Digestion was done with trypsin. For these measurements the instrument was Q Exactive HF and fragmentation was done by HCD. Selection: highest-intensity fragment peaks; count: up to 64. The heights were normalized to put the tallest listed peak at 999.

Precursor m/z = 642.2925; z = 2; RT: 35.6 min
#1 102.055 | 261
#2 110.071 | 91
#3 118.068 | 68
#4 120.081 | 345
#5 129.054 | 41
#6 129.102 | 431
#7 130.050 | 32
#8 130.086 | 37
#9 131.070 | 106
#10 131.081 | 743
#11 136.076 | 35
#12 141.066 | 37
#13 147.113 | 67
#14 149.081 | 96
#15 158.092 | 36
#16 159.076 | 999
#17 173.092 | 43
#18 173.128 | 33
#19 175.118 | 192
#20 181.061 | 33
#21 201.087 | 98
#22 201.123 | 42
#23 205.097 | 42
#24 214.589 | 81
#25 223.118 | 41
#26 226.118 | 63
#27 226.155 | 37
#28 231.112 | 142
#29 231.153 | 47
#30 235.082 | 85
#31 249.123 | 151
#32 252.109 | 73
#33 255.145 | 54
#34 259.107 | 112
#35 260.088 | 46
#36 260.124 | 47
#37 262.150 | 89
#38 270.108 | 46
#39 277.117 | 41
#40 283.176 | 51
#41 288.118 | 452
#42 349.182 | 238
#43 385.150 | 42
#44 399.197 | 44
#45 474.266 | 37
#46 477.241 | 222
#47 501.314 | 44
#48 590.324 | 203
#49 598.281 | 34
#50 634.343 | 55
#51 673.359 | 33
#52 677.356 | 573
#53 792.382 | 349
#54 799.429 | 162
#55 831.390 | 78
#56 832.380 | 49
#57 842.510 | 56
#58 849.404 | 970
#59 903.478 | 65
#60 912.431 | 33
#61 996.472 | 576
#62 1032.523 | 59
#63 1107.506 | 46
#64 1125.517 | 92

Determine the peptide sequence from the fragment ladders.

The neutral mass of the precursor (m/z 642.2925, 2+) is 1282.570 Da.

The y series is read from the C-terminus and starts from water plus a proton (19.018):
y1 175.118: +156.100 = R
y2 262.150: +87.032 = S
y3 349.182: +87.032 = S
y4 477.241: +128.059 = Q
y5 590.324: +113.083 = L/I
y6 677.356: +87.032 = S
y7 792.382: +115.026 = perhaps D
y8 849.404: +57.022 = G
y9 996.472: +147.068 = F
y10 1125.517: +129.045 = E
Interval from the last y ion to the full peptide (MH+): 158.06 = possibly A + S, or G + T (order not shown)

For the b series, read from the N-terminus and start from a proton (1.007):
b2 159.076: +158.069 = possibly A + S, or G + T (order not shown)
b3 288.118: +129.042 = E

Sequence with mass gaps: [158.069]EFG[115.026]SLQSSR. L = Leu or Ile.

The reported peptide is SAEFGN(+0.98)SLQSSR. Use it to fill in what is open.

158.069: SA, 158.069 by calculation
115.026: N(+0.98), 115.027 by calculation
Its calculated mass is 1282.579 Da, and the precursor gives 1282.570.

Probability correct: 99%
Fragment assignments: y1 +R = 175.118, y2 +S = 262.150, y3 +S = 349.182, y4 +Q = 477.241, y5 +L = 590.324, y6 +S = 677.356, y7 +N(+0.98) = 792.382, y8 +G = 849.404, y9 +F = 996.472, y10 +E = 1125.517, b2 +SA = 159.076, b3 +E = 288.118, y1-NH3 = 158.092, y8-H2O = 831.390, y8-NH3 = 832.380, y10-H2O = 1107.506, b2-H2O = 141.066, b3-H2O = 270.108, a2 = 131.081, a3 = 260.124, AE-CO internal = 173.092, SL-CO internal = 173.128, AE internal = 201.087, SL internal = 201.123, FG internal = 205.097, EF-CO internal = 249.123, EF-H2O internal = 259.107, GN(+0.98)S internal = 260.088, EF internal = 277.117, imm(E) = 102.055, imm(F) = 120.081